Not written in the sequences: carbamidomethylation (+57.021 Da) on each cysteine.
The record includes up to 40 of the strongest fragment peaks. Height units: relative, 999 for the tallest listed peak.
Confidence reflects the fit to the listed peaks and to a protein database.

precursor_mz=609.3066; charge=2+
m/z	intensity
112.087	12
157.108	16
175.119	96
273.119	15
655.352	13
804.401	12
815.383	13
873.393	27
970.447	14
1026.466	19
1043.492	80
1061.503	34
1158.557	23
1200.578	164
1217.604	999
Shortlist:
- RQEQLCLDR (0.99)
PTMs: only the fixed ones
Elemental formula: C48H84N18O17S
Monoisotopic mass: 1216.5983 Da
Precursor mass error: +0.3 ppm
Bond coverage: 5 of 8
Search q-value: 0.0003
Order not fixed by the main ion series: Q2-E3, Q4-L5, L7-D8
Explained peaks: immonium R-NH3 = 112.09 | y1-H2O = 157.11 | y1 = 175.12 | y2-NH3 = 273.12 | b5 = 655.35 | y6 = 804.40 | b6 = 815.38 | b8-NH3 = 1026.47 | b8 = 1043.49 | y8 = 1061.50 | parent = 1217.60

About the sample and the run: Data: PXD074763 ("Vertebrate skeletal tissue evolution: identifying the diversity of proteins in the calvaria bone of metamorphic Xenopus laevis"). Material from Xenopus laevis was analysed. The study characterises the protein composition of calvaria (frontoparietal) bone from metamorphic Xenopus laevis tadpoles, to compare variation between sister proteins produced by gene duplication. Bone matrix proteins were extracted sequentially with guanidine (E1) and then EDTA (E2) and analysed by shotgun proteomics. The sample: material: calvaria bone (frontoparietal); time: stage NF60 (metamorphic tadpole). Digested with trypsin. What were the spectra measured on? Q Exactive HF-X. Fragments with a clear isotope pattern were recalculated as singly charged ions.